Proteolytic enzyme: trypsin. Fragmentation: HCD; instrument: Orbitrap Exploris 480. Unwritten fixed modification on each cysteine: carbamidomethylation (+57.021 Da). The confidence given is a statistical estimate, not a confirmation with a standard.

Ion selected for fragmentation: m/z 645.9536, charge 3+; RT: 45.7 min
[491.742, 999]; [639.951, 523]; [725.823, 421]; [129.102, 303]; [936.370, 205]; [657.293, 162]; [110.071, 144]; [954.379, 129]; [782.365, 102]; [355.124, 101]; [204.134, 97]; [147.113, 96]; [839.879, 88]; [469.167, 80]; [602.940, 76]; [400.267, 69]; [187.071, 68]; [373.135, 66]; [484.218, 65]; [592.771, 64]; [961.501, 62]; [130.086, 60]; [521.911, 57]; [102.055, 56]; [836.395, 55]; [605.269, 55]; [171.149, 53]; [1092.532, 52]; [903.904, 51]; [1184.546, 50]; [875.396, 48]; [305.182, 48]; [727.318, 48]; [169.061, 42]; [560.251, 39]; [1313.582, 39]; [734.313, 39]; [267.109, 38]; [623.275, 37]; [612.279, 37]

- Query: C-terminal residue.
  Lysine (K)

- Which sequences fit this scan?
  EGADIHESDVRDFCTGK [99%]

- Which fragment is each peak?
  102.055 a1 | 110.071 imm(H) | 129.102 y1-H2O | 130.086 y1-NH3 | 147.113 y1 | 169.061 b2-H2O | 187.071 b2 | 204.134 y2 | 267.109 int(HE) | 305.182 y3 | 355.124 b4-H2O | 373.135 b4 | 469.167 int(HESD) | 491.742 y8++ | 560.251 y14+++ | 592.771 y10++ | 602.940 y16+++ | 612.279 y5 | 623.275 b6 | 639.951 prec-H2O+++ | 657.293 y11++ | 725.823 y12++ | 734.313 b7-H2O | 782.365 y13++ | 839.879 y14++ | 875.396 y15++ | 903.904 y16++ | 936.370 b9-H2O | 954.379 b9 | 1184.546 y10 | 1313.582 y11